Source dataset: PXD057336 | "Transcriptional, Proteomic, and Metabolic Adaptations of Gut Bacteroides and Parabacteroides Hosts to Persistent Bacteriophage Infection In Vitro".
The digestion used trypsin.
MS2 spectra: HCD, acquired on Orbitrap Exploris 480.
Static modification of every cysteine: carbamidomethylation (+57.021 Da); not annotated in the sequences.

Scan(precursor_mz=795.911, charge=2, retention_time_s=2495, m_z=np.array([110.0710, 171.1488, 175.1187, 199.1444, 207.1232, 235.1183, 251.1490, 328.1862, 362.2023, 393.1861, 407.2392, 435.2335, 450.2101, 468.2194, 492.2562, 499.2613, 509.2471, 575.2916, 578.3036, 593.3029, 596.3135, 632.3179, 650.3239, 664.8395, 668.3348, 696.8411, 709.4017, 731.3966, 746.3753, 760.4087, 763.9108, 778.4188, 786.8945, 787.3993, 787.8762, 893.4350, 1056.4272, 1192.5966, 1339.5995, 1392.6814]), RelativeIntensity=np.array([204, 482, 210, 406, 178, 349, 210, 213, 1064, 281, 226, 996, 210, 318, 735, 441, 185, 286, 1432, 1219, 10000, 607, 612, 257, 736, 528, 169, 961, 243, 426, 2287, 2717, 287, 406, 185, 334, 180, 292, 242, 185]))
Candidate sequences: {"VVEAGNKEVM(ox)ITER": "high"}
Mods: oxidation on M10
Calculated mass: 1589.8083 Da
Share of listed intensity explained: 21%
Cleavages seen: 6 of 13
Labelled peaks: a2 = 171.1488 | y1 = 175.1187 | b2 = 199.1444 | b3 = 328.1862 | y11²⁺ = 632.3179 | y12-CH4SO²⁺ = 664.8395 | y12²⁺ = 696.8411 | y13²⁺ = 746.3753 | precursor-CH4SO²⁺ = 763.9108 | precursor-NH3²⁺ = 787.3993 | y7 = 893.4350 | y10 = 1192.5966 | y12 = 1392.6814